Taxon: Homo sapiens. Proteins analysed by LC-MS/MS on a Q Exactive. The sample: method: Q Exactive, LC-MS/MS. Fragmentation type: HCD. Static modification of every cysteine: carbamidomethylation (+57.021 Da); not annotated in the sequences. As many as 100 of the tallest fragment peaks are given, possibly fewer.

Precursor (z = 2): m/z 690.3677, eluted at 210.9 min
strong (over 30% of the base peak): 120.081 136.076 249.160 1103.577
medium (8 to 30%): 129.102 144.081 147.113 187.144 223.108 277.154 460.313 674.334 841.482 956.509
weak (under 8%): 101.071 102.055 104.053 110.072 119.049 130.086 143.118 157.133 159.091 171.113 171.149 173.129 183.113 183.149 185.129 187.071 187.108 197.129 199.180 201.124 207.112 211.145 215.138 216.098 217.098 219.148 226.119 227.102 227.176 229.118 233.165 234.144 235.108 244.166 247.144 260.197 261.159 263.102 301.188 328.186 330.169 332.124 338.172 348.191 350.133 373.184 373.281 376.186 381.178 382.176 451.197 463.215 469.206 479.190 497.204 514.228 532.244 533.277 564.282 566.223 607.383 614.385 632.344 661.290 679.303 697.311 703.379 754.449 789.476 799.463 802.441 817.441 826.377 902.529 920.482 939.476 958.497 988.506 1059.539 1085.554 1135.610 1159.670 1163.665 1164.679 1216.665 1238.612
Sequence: YLFDSFFSLIK - 99%
Mods: none; Chemical formula: C70H98N12O17; Calculated mass: 1378.7173 Da; Precursor error: +2.6 ppm; Share of listed intensity explained: 67%; Cleavages seen: 10 of 10; Precursor neutral mass: 1378.721 Da; Residues the ladder does not order: none
Peak annotations: {"147.113": "y1", "260.197": "y2", "373.281": "y3", "460.313": "y4", "607.383": "y5", "754.449": "y6", "841.482": "y7", "956.509": "y8", "1103.577": "y9", "1216.665": "y10", "277.154": "b2", "129.102": "y1-18", "130.086": "y1-17", "939.476": "y8-17", "249.160": "a2", "173.129": "internal SL-28", "183.113": "internal SL-18", "199.180": "internal LI-28", "201.124": "internal SL", "207.112": "internal SF-28", "217.098": "internal SF-18", "227.176": "internal LI", "233.165": "internal LF-28", "235.108": "internal SF", "261.159": "internal LF", "263.102": "internal FD", "332.124": "internal FDS-18", "348.191": "internal FSL", "350.133": "internal FDS", "376.186": "internal LFD", "382.176": "internal SFF", "469.206": "internal SFFS", "497.204": "internal FDSF", "120.081": "imm. F", "136.076": "imm. Y"}